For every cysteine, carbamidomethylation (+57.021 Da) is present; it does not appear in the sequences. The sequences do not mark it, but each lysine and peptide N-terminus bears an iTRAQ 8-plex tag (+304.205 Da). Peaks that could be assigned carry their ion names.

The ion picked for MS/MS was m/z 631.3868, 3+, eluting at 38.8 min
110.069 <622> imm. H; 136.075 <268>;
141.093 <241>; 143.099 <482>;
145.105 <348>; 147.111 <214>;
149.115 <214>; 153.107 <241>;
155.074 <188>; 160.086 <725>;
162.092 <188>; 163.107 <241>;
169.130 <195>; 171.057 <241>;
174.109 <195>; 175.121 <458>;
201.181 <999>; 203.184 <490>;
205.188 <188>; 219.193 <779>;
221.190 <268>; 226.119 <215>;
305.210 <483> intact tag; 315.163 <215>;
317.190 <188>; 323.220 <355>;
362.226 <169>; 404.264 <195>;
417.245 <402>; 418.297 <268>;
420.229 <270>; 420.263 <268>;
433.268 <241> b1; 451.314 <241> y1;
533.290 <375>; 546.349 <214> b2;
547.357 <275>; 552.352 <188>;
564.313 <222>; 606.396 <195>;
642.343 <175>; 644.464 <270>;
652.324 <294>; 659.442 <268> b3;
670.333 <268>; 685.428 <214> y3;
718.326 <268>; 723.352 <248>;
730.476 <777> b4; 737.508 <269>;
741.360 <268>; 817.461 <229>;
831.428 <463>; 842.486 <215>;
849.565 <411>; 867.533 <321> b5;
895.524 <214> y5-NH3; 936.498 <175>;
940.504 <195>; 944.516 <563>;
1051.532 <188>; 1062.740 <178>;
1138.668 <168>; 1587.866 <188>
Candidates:
1) QLIAHLQVFSK [95%]
Modified residues: only the fixed ones; Elemental formula: C74[13C]14H146N22[15N]2O21; Precursor mass error: -6.3 ppm; Explained intensity: 18%; Bonds covered: 7 of 10; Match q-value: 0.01; From protein: Small subunit processome component 20 homolog (Utp20, Q5XG71); Residues: 915-925

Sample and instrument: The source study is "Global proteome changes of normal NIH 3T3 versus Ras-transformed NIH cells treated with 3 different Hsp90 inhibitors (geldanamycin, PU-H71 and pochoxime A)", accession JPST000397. Derived from Mus musculus. Recorded for this sample: material: cultured fibroblast cells; time: 24 h treatment; medium: DMEM with 10% fetal bovine serum; mixed in run: normal NIH-3T3 and Ras-transformed NIH-3T3 cells treated with vehicle (DMSO), geldanamycin, PU-H71 or pochoxime A. The sample was digested using trypsin. Data were collected on TripleTOF 5600.